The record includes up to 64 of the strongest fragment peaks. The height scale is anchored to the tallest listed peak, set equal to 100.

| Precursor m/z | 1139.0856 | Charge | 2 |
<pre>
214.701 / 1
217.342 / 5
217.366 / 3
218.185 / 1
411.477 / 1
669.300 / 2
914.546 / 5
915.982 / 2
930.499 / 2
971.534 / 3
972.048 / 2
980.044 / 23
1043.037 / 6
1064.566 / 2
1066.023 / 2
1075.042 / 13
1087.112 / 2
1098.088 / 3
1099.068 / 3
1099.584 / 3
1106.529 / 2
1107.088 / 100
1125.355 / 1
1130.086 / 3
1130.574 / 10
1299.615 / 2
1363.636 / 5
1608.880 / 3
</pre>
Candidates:
* [+42.0106]-M[+15.9949]EPPRGPPVSGAEPSRAVGTVK 60%
* another sequence or form 40%
Precursor neutral mass: 2276.157 Da
Peak annotations: {"y9": 914.55, "y17": 1608.88, "y20^2": 980.04, "b5": 669.30, "b10": 1106.53, "b13": 1363.64, "b21^2": 1066.02, "y20-17^2": 971.53, "prec-64^2": 1107.09, "prec-18^2": 1130.09, "prec-17^2": 1130.57}

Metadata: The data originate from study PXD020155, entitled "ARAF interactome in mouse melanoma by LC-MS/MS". Sample origin: Mus musculus. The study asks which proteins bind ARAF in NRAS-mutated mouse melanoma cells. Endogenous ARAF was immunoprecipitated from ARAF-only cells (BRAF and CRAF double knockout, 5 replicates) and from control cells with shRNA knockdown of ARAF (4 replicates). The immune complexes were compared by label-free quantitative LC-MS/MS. The sample: strain: NRAS-mutated mouse melanoma cells; material: cultured melanoma cells; medium: HAM F-12 with 10% fetal bovine serum; extract: anti-ARAF immunoprecipitation, on-bead tryptic digest. Peptides were generated by digestion with trypsin. The spectra come from Q Exactive HF-X, and fragmentation was by HCD.